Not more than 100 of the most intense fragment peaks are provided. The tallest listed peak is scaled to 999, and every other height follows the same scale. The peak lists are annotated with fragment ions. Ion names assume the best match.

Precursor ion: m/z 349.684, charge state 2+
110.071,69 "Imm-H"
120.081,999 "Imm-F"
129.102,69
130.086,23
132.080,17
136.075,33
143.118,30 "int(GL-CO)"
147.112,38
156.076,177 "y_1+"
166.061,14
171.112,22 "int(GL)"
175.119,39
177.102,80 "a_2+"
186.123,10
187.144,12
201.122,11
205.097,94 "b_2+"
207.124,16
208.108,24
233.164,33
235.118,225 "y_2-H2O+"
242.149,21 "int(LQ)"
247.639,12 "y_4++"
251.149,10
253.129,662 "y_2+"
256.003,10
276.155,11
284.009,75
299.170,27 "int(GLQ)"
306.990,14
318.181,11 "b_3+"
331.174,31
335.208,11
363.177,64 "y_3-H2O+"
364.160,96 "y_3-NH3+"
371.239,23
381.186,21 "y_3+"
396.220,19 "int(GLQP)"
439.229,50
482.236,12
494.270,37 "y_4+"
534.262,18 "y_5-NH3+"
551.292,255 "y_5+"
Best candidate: FGLQPH - near certain
PTMs: none
Elemental formula: C33H47N9O8
Measured neutral mass: 697.353 Da

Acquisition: Sample organism: Homo sapiens. Peptides were fragmented with HCD.